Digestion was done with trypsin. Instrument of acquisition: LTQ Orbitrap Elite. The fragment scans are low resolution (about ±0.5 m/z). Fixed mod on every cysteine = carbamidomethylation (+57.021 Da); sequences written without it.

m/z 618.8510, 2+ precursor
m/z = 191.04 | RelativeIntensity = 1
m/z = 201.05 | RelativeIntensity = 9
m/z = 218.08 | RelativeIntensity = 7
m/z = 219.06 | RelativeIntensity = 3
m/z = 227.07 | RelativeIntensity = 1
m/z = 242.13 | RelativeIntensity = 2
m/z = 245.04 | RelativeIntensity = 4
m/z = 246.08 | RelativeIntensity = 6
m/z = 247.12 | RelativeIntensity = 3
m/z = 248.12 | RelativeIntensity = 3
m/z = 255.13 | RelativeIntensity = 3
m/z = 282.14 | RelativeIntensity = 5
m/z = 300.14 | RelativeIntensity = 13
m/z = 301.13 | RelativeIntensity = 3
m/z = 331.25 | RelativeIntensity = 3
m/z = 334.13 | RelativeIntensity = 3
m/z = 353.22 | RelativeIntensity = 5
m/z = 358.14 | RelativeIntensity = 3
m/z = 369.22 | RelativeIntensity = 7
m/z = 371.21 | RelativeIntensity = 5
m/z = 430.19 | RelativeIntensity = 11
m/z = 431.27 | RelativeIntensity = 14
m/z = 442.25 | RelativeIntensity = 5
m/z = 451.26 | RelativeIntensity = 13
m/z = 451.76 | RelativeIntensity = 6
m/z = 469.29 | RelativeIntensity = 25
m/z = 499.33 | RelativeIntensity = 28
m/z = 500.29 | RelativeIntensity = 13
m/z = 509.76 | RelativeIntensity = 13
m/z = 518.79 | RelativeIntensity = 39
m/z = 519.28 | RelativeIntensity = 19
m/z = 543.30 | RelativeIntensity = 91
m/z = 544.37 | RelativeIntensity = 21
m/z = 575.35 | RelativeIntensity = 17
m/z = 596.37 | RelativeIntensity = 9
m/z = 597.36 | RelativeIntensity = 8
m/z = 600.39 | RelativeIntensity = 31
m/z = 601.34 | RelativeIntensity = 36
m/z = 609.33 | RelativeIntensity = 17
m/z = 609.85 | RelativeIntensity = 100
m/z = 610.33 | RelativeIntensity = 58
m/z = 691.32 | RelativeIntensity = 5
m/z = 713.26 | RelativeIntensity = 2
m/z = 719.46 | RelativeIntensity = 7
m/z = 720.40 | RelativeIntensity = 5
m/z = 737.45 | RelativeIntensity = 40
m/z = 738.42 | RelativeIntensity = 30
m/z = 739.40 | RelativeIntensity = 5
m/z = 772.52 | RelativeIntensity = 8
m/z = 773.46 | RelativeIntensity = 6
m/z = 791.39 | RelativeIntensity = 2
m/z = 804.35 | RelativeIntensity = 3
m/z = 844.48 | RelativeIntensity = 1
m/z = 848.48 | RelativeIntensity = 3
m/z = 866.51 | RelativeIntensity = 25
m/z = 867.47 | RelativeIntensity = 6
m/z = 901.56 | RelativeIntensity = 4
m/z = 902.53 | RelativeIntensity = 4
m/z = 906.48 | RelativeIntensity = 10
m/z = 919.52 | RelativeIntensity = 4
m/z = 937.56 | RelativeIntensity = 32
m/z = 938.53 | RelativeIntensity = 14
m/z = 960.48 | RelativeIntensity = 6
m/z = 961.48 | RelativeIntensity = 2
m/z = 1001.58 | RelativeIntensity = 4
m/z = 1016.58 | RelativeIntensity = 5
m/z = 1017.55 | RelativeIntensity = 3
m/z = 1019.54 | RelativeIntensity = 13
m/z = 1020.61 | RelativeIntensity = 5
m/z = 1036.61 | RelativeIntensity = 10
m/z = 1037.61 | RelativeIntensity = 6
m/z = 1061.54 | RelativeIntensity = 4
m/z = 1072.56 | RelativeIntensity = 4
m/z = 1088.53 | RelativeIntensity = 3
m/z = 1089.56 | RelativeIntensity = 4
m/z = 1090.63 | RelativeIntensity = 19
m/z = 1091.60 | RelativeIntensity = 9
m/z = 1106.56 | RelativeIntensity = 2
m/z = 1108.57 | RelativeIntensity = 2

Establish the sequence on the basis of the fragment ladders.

The precursor, m/z 618.8510 with charge state 2+, has neutral mass 1235.687 Da.

y ladder as read from the C-terminus, with water plus a proton (19.018) as the base:
y2 218.08: +199.06 = perhaps A + K/Q (order unknown)
y3 331.25: +113.17 = L/I
y5 499.33: +168.08 = perhaps A + P (order unknown)
y6 600.39: +101.06 = T
y7 737.45: +137.06 = H
y8 866.51: +129.06 = E
y9 937.56: +71.05 = A
y10 1036.61: +99.05 = V
From the last y ion to the intact peptide (MH+): 200.08 = perhaps A + E, or L/I + S, or T + V (order unknown)

b ladder, starting at 1.007 for a proton, read from the N-terminus:
b2 201.05: +200.04 = perhaps A + E, or L/I + S, or T + V (order unknown)
b3 300.14: +99.09 = V
b4 371.21: +71.07 = A
b5 500.29: +129.08 = E
b7 738.42: +238.13 = perhaps H + T (order unknown)
b9 906.48: +168.06 = perhaps A + P (order unknown)
b10 1019.54: +113.06 = L/I
b11 1090.63: +71.09 = A
Remaining mass between the last b ion and MH+ - H2O: 128.05 = K/Q

Putting the steps together: [200.04]VAEHT[168.06]LA(K/Q). This is not a full sequence. Each L may be isoleucine.

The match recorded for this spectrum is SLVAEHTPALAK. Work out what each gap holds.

SL accounts for the 200.04 gap (calc. 200.116).
PA accounts for the 168.06 gap (calc. 168.090).
Calculated mass 1235.687 Da; observed 1235.687 Da.

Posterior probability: 0.99
Assignments:
ion	m/z
b2	201.05
y2	218.08
b3-18	282.14
b3	300.14
y3	331.25
b4-18	353.22
y7^2+	369.22
b4	371.21
y9^2+	469.29
y5	499.33
b5	500.29
y10^2+	518.79
y11^2+	575.35
y6	600.39
precursor-18^2+	609.85
y7-18	719.46
y7	737.45
b7	738.42
b7 isotope	739.40
y8-18	848.48
y8	866.51
y8 isotope	867.47
b9	906.48
y9-18	919.52
y9	937.56
y9 isotope	938.53
b10-18	1001.58
b10	1019.54
b10 isotope	1020.61
y10	1036.61
y10 isotope	1037.61
b11-18	1072.56
b11	1090.63
b11 isotope	1091.60